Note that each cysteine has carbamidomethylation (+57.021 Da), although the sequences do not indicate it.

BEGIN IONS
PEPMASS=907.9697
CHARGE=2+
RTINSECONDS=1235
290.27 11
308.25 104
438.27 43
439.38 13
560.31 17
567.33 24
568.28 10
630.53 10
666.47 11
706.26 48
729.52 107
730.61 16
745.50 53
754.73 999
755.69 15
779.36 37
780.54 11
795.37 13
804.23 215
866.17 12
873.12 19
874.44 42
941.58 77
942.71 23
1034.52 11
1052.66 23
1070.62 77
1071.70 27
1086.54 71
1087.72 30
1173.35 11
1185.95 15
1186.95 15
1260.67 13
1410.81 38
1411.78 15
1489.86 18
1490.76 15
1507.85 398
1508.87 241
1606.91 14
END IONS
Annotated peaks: y7 729.52 | y9 941.58 | y10 1070.62 | y13 1410.81 | y13^2 706.26 | y14 1507.85 | y14^2 754.73 | y15^2 804.23 | b3 308.25 | b7 745.50 | b8 874.44 | b10 1086.54 | y10-H2O 1052.66 | y14-H2O 1489.86 | b3-H2O 290.27 | y7+i 730.61 | y9+i 942.71 | y10+i 1071.70 | b10+i 1087.72 | y13+i 1411.78 | y14+i 1508.87
Putative peptide: AHVPPQDEPDSPALLTK
Confidence: 0.99
Mods: none; Elemental formula: C80H127N21O27; Calculated mass: 1813.9210 Da; Bond coverage: 6 of 16; Neutral mass: 1813.925 Da; Peptide ends: one end was not made by the enzyme; Stretches of unproven order: A1-H2, P5-D7, P9-D10, S11-K17

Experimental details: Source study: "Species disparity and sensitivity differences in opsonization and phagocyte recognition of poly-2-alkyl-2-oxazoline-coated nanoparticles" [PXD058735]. Digestion was done with trypsin. How were the spectra acquired? On LTQ Orbitrap, using CID. Fragment masses are of low resolution, good to about 0.5 m/z.